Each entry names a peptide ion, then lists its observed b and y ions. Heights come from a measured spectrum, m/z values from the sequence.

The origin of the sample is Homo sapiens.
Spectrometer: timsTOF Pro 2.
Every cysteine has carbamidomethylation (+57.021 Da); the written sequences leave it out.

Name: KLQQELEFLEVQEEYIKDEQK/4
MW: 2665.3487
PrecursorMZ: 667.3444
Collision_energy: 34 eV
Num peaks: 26
242.186 12 b2
275.171 22 y2
324.172 32 y5 2+
498.303 25 b4
519.241 34 y4
565.316 19 b9 2+
591.288 29 y9 2+
627.346 21 b5
647.336 31 y5
655.317 33 y10 2+
704.851 22 y11 2+
740.430 15 b6
760.420 24 y6
769.373 69 y12 2+
807.922 22 b13 2+
825.915 34 y13 2+
869.473 100 b7
899.449 65 y14 2+
923.483 24 y7
963.970 43 y15 2+
1016.541 43 b8
1020.512 9 y16 2+
1052.526 14 y8
1129.625 20 b9
1181.568 23 y9
1309.627 12 y10

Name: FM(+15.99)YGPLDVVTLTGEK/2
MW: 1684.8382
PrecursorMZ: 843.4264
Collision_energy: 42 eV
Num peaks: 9
295.111 80 b2
458.174 100 b3
515.196 97 b4
648.356 80 y6
840.360 73 b7
846.493 96 y8
1171.657 46 y11
1228.678 12 y12
1391.742 91 y13

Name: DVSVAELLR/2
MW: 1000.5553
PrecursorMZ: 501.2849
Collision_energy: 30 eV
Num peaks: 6
215.103 29 b2
302.135 30 b3
401.203 32 b4
601.367 100 y5
700.435 65 y6
787.467 70 y7

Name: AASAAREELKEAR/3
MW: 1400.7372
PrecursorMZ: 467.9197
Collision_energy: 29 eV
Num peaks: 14
375.199 45 y3
503.294 19 y4
578.801 22 b11 2+
586.823 34 y10 2+
614.320 19 b12 2+
616.378 19 y5
630.339 100 y11 2+
657.331 34 b7
665.857 76 y12 2+
786.374 19 b8
874.463 28 y7
899.458 26 b9
1027.553 18 b10
1156.596 20 b11

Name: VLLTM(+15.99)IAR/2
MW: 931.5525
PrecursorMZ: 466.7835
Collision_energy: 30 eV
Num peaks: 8
213.160 43 b2
326.244 4 b3
359.240 35 y3
506.276 24 y4
574.327 20 b5
607.323 68 y5
720.407 100 y6
833.491 62 y7

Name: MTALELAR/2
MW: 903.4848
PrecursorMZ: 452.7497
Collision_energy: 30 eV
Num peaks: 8
359.240 31 y3
417.217 44 b4
488.283 33 y4
546.259 34 b5
601.367 100 y5
659.343 30 b6
672.404 84 y6
773.452 50 y7